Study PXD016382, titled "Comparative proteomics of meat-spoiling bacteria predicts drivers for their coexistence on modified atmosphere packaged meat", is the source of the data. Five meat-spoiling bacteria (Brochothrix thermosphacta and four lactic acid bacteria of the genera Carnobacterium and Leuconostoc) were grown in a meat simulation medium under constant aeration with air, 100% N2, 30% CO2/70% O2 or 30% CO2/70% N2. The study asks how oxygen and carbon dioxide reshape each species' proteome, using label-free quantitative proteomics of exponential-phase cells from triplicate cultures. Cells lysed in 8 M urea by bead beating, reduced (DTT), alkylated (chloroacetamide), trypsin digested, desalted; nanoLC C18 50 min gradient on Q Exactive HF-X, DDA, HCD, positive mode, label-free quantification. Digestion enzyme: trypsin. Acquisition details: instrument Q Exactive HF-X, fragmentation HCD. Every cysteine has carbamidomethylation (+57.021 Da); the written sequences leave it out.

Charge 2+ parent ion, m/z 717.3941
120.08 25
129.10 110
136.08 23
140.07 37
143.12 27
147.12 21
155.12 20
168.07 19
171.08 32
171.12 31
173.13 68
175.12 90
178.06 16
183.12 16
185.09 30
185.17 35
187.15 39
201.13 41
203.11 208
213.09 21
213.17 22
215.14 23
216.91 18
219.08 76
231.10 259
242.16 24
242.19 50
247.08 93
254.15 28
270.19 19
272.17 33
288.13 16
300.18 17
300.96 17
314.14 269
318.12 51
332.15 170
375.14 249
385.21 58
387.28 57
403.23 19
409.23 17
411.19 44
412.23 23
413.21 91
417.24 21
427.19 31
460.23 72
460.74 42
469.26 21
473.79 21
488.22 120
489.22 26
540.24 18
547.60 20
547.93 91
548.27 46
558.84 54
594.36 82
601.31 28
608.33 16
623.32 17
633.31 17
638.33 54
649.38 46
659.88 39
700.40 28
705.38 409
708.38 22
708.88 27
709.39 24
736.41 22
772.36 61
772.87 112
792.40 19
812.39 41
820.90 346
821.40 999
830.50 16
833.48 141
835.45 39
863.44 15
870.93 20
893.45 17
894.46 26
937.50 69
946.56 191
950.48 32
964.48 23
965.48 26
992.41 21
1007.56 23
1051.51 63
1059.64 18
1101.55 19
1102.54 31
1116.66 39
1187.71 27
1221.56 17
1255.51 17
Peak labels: 175.12 -> y1+ +R; 409.23 -> y3+ +AY; 608.33 -> y5+ +QA; 705.38 -> y6+ +P; 833.48 -> y7+ +K; 417.24 -> y7++; 946.56 -> y8+ +L; 473.79 -> y8++; 1059.64 -> y9+ +I; 1116.66 -> y10+ +G; 558.84 -> y10++; 1187.71 -> y11+ +A; 594.36 -> y11++; 659.88 -> y12++ +M; 247.08 -> b2+ +DM; 318.12 -> b3+ +A; 375.14 -> b4+ +G; 488.22 -> b5+ +I; 601.31 -> b6+ +L; 1007.56 -> b10-H2O+; 219.08 -> a2+; 460.23 -> a5+; 708.88 -> precursor-NH3++; 136.08 -> Imm-Y
Best match: DMAGILKPQAAYR
P(correct): 0.99
Modified residues: none
Molecular formula: C63H104N18O18S
Precursor mass error: +16.7 ppm
Explained intensity: 30%
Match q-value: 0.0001
Observed mass: 1432.774 Da
Residues whose order the peaks leave open: Q9-A10, A11-Y12